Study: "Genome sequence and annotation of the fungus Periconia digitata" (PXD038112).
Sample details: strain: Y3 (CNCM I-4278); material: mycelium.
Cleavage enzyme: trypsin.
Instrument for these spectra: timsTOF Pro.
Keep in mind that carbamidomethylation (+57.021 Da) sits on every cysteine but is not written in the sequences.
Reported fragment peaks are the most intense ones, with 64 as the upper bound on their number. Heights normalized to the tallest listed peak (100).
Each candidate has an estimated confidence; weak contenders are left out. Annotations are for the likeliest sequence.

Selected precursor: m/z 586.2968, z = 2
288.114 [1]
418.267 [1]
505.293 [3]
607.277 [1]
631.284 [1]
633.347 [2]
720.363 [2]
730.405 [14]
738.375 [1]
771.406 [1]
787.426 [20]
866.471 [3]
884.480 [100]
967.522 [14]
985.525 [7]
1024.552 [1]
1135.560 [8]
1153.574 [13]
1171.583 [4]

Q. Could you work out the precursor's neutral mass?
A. Neutral mass = 2 × (m/z − 1.00728) = 1170.579 Da.

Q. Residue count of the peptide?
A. The peptide has 12 residues.

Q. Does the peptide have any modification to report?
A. No modifications to list.

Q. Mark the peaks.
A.
  288.11 b3
  418.27 y4
  505.29 y5
  633.35 y6
  730.41 y7
  787.43 y8
  866.47 y9-18
  884.48 y9
  967.52 y10-18
  985.53 y10
  1024.55 y11-18
  1171.58 p

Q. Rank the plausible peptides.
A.
1. EGTPGPQSGTLK [99%]